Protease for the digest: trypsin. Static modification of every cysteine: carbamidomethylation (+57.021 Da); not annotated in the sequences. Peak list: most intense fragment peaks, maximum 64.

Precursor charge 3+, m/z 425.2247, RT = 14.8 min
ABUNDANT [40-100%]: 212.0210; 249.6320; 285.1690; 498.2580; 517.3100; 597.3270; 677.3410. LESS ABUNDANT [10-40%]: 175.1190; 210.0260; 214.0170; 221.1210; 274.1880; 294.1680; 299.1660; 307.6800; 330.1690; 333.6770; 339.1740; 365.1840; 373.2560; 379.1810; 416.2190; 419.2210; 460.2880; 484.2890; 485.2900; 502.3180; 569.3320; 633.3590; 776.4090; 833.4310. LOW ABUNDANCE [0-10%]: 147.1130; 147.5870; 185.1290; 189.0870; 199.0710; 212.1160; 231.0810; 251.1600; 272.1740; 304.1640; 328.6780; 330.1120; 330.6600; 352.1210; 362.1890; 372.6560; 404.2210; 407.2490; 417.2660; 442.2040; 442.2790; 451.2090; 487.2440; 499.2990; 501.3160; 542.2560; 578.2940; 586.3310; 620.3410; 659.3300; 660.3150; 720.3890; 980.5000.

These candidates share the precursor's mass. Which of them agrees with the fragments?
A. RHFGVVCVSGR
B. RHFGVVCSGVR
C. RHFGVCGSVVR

C, sequence RHFGVCGSVVR.

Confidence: 99%
Assigned peaks:
* 147.5870 = b2++
* 175.1190 = y1
* 212.1160 = b3-H2O++
* 221.1210 = b3++
* 249.6320 = b4++
* 274.1880 = y2
* 294.1680 = b2
* 299.1660 = b5++
* 304.1640 = int FGV
* 330.1690 = y6-H2O++
* 330.6600 = y6-NH3++
* 339.1740 = y6++
* 373.2560 = y3
* 379.1810 = b6++
* 419.2210 = prec-H2O+++
* 442.2040 = b8-H2O++
* 442.2790 = y4-H2O
* 451.2090 = b8++
* 460.2880 = y4
* 498.2580 = b4
* 499.2990 = y5-H2O
* 517.3100 = y5
* 569.3320 = a5
* 597.3270 = b5
* 659.3300 = y6-H2O
* 660.3150 = y6-NH3
* 677.3410 = y6
* 776.4090 = y7
* 833.4310 = y8
* 980.5000 = y9